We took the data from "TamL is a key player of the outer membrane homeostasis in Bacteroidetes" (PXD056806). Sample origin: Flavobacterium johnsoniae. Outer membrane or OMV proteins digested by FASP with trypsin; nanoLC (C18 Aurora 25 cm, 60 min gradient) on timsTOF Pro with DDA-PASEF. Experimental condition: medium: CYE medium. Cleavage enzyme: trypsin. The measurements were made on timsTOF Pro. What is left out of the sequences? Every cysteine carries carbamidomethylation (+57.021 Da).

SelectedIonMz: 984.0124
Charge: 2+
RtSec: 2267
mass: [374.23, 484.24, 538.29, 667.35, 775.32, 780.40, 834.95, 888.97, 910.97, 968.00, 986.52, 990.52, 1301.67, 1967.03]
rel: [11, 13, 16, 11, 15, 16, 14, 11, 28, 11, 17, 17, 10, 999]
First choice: PSDAVLHKEPLNYENIK
Assignment confidence: 0.85
Modified residues: none
Calculated mass: 1966.0160 Da
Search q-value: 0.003
Neutral mass: 1966.010 Da
Order taken from the database: P1-E9, P10-L11, Y13-E14, N15-I16
Peak assignments:
  374.23 y3
  780.40 y6
  910.97 b16^2
  990.52 y8
  1301.67 b12
  1967.03 prec